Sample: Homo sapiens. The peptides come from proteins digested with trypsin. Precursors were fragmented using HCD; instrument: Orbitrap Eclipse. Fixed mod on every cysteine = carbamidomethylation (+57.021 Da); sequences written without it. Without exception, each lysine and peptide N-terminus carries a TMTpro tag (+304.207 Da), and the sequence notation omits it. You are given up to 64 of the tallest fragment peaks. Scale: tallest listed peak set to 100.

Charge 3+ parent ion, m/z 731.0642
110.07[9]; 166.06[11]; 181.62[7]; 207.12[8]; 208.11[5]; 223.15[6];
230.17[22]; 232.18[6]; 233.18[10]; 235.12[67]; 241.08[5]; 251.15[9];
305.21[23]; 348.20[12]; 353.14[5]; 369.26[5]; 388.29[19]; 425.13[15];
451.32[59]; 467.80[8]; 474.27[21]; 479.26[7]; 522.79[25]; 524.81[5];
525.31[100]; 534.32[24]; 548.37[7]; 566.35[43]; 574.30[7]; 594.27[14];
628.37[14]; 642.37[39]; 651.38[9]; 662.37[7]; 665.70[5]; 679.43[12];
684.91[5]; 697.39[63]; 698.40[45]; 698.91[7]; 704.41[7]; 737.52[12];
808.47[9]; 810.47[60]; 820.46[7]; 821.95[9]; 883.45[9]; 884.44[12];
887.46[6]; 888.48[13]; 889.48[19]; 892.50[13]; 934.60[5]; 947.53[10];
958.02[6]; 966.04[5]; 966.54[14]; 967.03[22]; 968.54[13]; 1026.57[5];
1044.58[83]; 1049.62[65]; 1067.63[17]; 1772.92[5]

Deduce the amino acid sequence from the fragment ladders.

Precursor m/z 731.0642 at 3+ works out to 2190.171 Da neutral mass.

Series: y; read from: C-terminus; start: water plus a proton (19.018):
y1 451.32: +432.30 = K(+304.21)
y2 566.35: +115.03 = D
y3 697.39: +131.04 = M
y4 810.47: +113.08 = L/I
y5 947.53: +137.06 = H
y6 1044.58: +97.05 = P
The gap from the last y ion to the whole peptide (MH+) is 1146.60, which corresponds to a stretch of undetermined residues

Putting the steps together: <1146.60>PHLMDK. This is not a full sequence. L stands for leucine or isoleucine, which have the same mass.

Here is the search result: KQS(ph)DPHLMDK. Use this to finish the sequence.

The gap of 1146.60 is (tmtpro)-K(tmtpro)QS(ph)D, calculated 1146.593.
Its calculated mass is 2190.169 Da, and the precursor gives 2190.171.

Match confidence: confident, 99%
Annotation: y1 451.32; y2 566.35; y3 697.39; y4 810.47; y5 947.53; y5++ 474.27; y6 1044.58; y6++ 522.79; b1 737.52; b1++ 369.26; b4++ 574.30; y6-H2O 1026.57; b3-H3PO4 934.60; b3-H3PO4++ 467.80; b4-H3PO4 1049.62; b4-H3PO4++ 525.31; b6-H3PO4++ 642.37; b7-H3PO4++ 698.91; b9-H3PO4++ 821.95; precursor-H3PO4+++ 698.40; PH-CO internal 207.12; HL-CO internal 223.15; PH internal 235.12; HL internal 251.15; PHL internal 348.20; PHLMD internal 594.27; imm H 110.07; tag ion 305.21